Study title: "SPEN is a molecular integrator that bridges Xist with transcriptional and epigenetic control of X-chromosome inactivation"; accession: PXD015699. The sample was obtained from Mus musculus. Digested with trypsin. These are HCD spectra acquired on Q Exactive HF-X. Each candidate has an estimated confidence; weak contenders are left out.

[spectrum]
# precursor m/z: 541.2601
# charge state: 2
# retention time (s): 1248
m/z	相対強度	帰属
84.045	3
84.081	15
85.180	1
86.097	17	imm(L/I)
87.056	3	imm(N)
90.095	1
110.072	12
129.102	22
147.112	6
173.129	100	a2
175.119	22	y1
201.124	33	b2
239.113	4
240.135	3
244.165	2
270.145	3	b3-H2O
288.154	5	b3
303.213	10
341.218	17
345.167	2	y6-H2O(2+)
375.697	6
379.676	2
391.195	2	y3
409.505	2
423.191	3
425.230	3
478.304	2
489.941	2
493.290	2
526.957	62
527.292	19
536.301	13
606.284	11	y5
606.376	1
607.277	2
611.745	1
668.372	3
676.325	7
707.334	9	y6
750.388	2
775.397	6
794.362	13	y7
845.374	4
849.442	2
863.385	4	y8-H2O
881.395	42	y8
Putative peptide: SLSSTTNTDR
Confidence in the match: very high
Alternatives: none close
PTMs: none
Chemical formula: C41H72N14O20
Calculated mass: 1080.5047 Da
Precursor error: +0.8 ppm
Bonds covered: 6 of 9
Protein's organism: Mus musculus
Neutral mass: 1080.506 Da
Residues the ladder does not order: S1-L2, T6-N7, T8-D9